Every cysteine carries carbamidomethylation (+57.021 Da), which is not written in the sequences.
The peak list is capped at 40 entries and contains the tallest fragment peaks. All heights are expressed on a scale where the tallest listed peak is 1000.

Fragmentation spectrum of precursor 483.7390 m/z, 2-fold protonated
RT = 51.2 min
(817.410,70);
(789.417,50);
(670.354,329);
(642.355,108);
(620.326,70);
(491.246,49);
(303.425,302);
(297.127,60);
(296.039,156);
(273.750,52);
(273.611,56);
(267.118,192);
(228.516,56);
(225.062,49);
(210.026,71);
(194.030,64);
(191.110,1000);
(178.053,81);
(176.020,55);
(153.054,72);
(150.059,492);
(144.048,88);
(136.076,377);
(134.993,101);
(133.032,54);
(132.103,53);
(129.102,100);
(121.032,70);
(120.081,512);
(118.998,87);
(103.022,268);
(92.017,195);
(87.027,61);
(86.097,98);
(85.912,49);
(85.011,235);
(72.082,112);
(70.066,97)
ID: LRPSSEFM
Estimated confidence: more likely than not, 80%
Lower-ranked matches: none
Neutral mass: 965.463 Da
Annotation: 150.059 is y1; 297.127 is y2; 670.354 is b6; 817.410 is b7; 642.355 is a6; 70.066 is immonium P; 86.097 is immonium L/I; 120.081 is immonium F

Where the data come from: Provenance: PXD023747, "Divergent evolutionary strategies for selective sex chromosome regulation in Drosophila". The sample was prepared from Drosophila virilis. Recorded for this sample: treatment: FLAG-only control pull-down; extract: anti-FLAG affinity purification, on-bead tryptic digest. Cleaved with trypsin. Instrument = Q Exactive HF; fragmentation = HCD.